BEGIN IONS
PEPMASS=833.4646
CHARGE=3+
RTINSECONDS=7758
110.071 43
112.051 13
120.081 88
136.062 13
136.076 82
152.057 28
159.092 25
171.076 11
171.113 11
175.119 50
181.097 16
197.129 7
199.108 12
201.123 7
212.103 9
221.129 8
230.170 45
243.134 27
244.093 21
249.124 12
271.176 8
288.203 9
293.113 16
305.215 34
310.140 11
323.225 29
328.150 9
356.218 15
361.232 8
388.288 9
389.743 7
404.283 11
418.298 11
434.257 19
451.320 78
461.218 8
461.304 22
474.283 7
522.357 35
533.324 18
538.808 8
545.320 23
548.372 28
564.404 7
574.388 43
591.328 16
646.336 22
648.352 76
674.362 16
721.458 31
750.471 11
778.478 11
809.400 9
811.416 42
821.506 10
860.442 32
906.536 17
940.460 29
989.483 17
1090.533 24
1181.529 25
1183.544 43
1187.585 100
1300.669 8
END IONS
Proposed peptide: [TMTpro]-GVIFGQTSSTFTFADLAK[TMTpro]
Conf.: 0.98
Runners-up: nothing close
Chemical formula: C103[13C]14H182N22[15N]4O33 | Share of listed intensity explained: 25% | Measured neutral mass: 2497.372 Da
Explained peaks: imm F = 120.08; y(1) = 451.32; b(3) = 574.39; y(2) = 522.36; tag ion = 305.22; b(4) = 721.46; b(2) = 461.30; b(6) = 906.54; b(5) = 778.48; y(4) = 750.47; y(5) = 821.51

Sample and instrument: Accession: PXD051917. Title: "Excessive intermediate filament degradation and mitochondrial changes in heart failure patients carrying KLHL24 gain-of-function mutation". Taxonomy: Homo sapiens. Digestion was done with trypsin. These are HCD spectra acquired on Orbitrap Exploris 480.